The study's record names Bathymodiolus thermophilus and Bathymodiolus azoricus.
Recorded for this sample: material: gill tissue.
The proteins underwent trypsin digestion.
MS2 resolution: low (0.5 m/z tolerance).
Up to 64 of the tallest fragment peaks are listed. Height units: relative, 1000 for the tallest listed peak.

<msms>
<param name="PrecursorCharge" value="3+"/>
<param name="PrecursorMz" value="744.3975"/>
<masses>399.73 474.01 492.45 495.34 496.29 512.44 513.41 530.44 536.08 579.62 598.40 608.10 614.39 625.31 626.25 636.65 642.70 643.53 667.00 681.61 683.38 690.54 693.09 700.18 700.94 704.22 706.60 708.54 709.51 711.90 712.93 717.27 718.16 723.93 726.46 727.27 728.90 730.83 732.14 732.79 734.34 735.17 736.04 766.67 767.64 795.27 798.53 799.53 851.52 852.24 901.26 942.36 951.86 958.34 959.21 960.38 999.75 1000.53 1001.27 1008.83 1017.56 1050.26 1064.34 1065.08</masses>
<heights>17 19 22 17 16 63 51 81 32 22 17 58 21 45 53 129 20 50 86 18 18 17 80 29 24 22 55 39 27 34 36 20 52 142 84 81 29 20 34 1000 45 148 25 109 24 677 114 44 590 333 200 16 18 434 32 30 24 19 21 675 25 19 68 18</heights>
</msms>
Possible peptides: {"NTTNVIGFIGGSSGKPSPITQR": "99%"}
Mods: none
Elemental formula: C96H159N29O32
Mass error: +0.0 ppm
Intensity explained: 54%
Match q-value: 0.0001
Measured neutral mass: 2230.171 Da
Order not fixed by the main ion series: N1-T2, S12-K15, P16-S17, P18-R22
Labelled peaks: y5 (614.39) | y7 (798.53) | y11^2 (579.62) | y12^2 (608.10) | y13^2 (636.65) | y14^2 (693.09) | y15^2 (766.67) | y16^2 (795.27) | y17^2 (851.52) | y18^2 (901.26) | y19^2 (958.34) | y20^2 (1008.83) | b5 (530.44) | b6 (643.53) | b10 (1017.56) | y20-H2O^3 (667.00) | b5-H2O (512.44) | y7 iso1 (799.53)